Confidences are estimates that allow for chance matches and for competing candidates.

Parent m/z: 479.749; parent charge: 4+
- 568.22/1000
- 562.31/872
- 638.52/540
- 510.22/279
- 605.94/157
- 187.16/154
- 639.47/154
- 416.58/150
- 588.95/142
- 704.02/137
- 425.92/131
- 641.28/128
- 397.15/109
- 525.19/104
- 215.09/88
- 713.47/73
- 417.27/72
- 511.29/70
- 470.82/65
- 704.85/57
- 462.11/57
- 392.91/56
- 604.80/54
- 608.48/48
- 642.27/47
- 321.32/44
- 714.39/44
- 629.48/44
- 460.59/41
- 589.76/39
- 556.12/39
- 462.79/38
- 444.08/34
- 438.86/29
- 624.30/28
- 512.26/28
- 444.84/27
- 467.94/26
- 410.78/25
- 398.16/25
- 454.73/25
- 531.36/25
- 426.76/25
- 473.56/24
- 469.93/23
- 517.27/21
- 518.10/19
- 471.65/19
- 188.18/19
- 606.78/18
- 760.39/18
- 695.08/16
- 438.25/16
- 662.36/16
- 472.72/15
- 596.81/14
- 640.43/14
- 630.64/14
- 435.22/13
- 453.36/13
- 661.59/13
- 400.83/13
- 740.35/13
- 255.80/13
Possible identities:
1. TLEFPIHHSNVMLYSK	high
Mods: none; Elemental formula: C88H134N22O24S; Monoisotopic mass: 1914.9662 Da; Explained intensity: 57%; Bond coverage: 9 of 15; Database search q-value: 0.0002; Protein match: KOW domain-containing protein (CHLRE_16g652550v5, A8J9D9); Residues: 125-140; Measured neutral mass: 1914.967 Da; Order not shown by the fragments: P5-I6, H7-N10, Y14-K16
Assigned peaks: 568.22 (y(14)^3) | 638.52 (b(11)^2) | 510.22 (y(4)) | 605.94 (y(15)^3) | 187.16 (a(2)) | 588.95 (b(10)^2) | 704.02 (b(12)^2) | 425.92 (b(11)^3) | 641.28 (y(5)) | 397.15 (y(3)) | 525.19 (y(13)^3) | 215.09 (b(2)) | 713.47 (y(12)^2) | 511.29 (y(4) 13C) | 608.48 (y(10)^2) | 642.27 (y(5) 13C) | 624.30 (y(5)-17) | 398.16 (y(3) 13C)

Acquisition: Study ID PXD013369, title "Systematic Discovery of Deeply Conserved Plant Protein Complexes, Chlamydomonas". Source organism: Chlamydomonas reinhardtii. Sample details: run type: fraction series; strain: UTEX 2337 (cell wall-less); material: whole cells; extract: nuclear extract (CelLytic PN kit); method: size exclusion fractionation (BioSep-SEC-s4000), Orbitrap Fusion; fraction: 14. For digestion, trypsin was used. Fragment m/z values are accurate only to about 0.5.